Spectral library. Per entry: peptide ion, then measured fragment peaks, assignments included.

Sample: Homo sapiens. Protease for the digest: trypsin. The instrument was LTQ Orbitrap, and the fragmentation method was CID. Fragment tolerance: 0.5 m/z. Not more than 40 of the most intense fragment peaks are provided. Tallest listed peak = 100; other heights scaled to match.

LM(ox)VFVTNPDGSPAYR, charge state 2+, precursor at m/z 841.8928
324.3	17	?
325.4	11	?
360.2	8	b3
394.4	9	?
453.4	19	?
454.4	20	?
506.4	15	y4
507.3	15	?
542.4	7	?
606.5	7	b5
650.4	20	y6
689.6	7	b6-H2O
695.4	8	?
699.0	7	?
703.7	100	?
707.4	25	b6
777.6	7	?
787.8	7	?
804.7	12	?
810.3	11	?
862.5	70	y8
863.5	44	y8 13C
926.9	15	?
946.7	9	?
976.6	22	y9
977.6	33	?
1019.4	16	?
1020.2	9	?
1075.9	7	?
1076.7	8	?
1077.6	34	y10
1078.7	38	?
1119.8	11	?
1176.7	12	y11
1177.7	17	b11
1178.6	8	b11 13C
1323.7	13	y12
1324.7	13	y12 13C
1422.8	12	y13
1423.8	15	?
Posterior probability: 99%